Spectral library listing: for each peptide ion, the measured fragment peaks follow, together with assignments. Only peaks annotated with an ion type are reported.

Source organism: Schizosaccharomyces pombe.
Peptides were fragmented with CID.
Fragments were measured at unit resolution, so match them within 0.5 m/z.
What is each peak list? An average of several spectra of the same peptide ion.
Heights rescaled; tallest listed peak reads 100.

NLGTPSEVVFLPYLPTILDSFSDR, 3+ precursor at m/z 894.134
BEGIN PEAKS
[377.2, 6] y3
[524.3, 8] y4
[576.0, 22] y10^2
[611.4, 9] y5
[632.4, 8] y11^2
[709.4, 9] b13^2
[726.4, 23] y6
[757.0, 8] b14-18^2
[762.4, 100] y13^2
[766.0, 23] b14^2
[781.2, 5] b8-17
[798.5, 11] b8
[810.0, 5] y14-18^2
[818.9, 34] y14^2
[839.4, 32] y7
[840.5, 6] y7 13C
[879.5, 14] b9-18
[912.7, 25] b17-18^2
[921.4, 9] b17^2
[933.0, 5] y16-18^2
[942.1, 18] y16^2
[969.1, 7] b18-18^2
[978.3, 15] b18^2
[1026.6, 12] b19-18^2 or b10-18
[1044.3, 21] b10
[1053.6, 6] y9
[1079.1, 10] b20^2
[1132.5, 10] y10-18
[1143.6, 11] b21-18^2
[1148.3, 28] y20^2
[1150.5, 71] y10
[1151.6, 15] y10 13C
[1157.6, 63] b11
[1158.7, 9] b11 13C
[1196.3, 11] b22^2
[1263.6, 7] y11
[1417.6, 9] b13
[1523.7, 17] y13
[1530.7, 18] b14
[1531.7, 5] b14 13C
END PEAKS
Probability correct: 0.99

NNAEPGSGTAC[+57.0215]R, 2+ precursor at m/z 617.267
BEGIN PEAKS
[229.1, 6] b2
[283.2, 4] b3-17
[300.2, 7] b3
[335.0, 3] y2
[403.2, 5] y8^2
[411.9, 10] b4-17
[429.1, 27] b4
[430.3, 3] b4 13C
[564.3, 11] y5
[787.5, 3] y8-18
[805.3, 100] y8
[806.2, 23] y8 13C
[934.4, 9] y9
[1059.5, 3] b11
END PEAKS
Probability correct: 0.99

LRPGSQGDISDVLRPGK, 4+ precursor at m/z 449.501
BEGIN PEAKS
[253.3, 12] b2-17
[270.3, 17] b2
[320.4, 26] b6^2
[348.8, 13] b7^2
[436.5, 30] y8^2
[493.0, 28] y9^2
[509.4, 52] y15^3
[511.3, 5] b5
[550.3, 25] y10^2 or b16^3
[579.0, 100] y11^2
[639.4, 5] b6
END PEAKS
Probability correct: 0.99

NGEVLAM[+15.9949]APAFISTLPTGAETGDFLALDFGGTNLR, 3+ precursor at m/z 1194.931
BEGIN PEAKS
[560.3, 23] y5
[617.4, 18] y6
[731.3, 13] b7
[764.4, 39] y7
[785.4, 9] b8-17
[802.4, 33] b8
[861.5, 24] y8-18
[863.4, 15] y16^2
[879.6, 62] y8
[974.5, 13] y9-18
[992.5, 29] y9
[1026.8, 100] y20^2
[1045.5, 18] y10-18
[1063.6, 33] y10
[1064.6, 13] y10 13C
[1083.0, 16] y21^2
[1117.6, 11] b11
[1133.9, 13] y22^2
[1158.6, 13] y11-18
[1177.2, 70] y23^2
[1213.6, 10] b12-17
[1224.7, 16] y24-18^2
[1230.6, 33] b12
[1231.7, 19] b12 13C
[1260.6, 18] b25^2
[1317.6, 11] b13
[1343.8, 15] b27-18^2
[1352.8, 30] b27^2
[1382.3, 67] y27-18^2
[1391.2, 37] y27^2
[1418.8, 17] b14
[1426.7, 14] y28^2
[1474.8, 13] b29-18^2
[1483.8, 19] b29^2
[1491.4, 19] y29-18^2
[1495.8, 10] y14
[1512.2, 29] b30^2
[1513.7, 26] b15-18
[1514.8, 27] b15-17
[1535.9, 12] y30^2
[1541.0, 12] b31^2
[1583.4, 22] y31-18^2
[1648.4, 17] b33^2
[1704.9, 35] b34^2
[1730.0, 9] b17
[1857.8, 11] b19
END PEAKS
Probability correct: 0.99

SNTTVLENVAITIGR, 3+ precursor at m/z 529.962
BEGIN PEAKS
[232.1, 24] y2
[345.3, 65] y3
[446.3, 89] y4
[479.6, 70] b9^2
[503.2, 35] b5
[515.3, 71] b10^2
[543.6, 23] y10^2
[559.3, 97] y5
[571.9, 24] b11^2
[613.3, 31] y6-17 or b12-18^2
[622.4, 41] b12^2
[630.4, 100] y6
[631.3, 19] y6 13C
[707.7, 20] b14^2
END PEAKS
Probability correct: 0.99